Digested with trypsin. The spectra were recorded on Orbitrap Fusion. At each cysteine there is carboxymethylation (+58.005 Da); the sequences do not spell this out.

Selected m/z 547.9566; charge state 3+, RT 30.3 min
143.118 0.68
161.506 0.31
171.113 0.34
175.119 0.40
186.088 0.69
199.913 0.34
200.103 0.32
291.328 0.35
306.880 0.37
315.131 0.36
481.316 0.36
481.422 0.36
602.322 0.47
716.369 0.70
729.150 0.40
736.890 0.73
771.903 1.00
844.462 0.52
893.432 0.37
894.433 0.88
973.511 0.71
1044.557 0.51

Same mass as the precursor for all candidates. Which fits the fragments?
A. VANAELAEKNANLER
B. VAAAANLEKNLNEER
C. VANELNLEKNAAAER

A, that is, VANAELAEKNANLER.

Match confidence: confident, 99%
Ion assignments:
771.90 → y(14)^2
973.51 → y(8)
716.37 → y(6)
186.09 → AN internal
143.12 → a(2)
844.46 → y(7)
1044.56 → y(9)
602.32 → y(5)
175.12 → y(1)
315.13 → NAE internal
171.11 → b(2)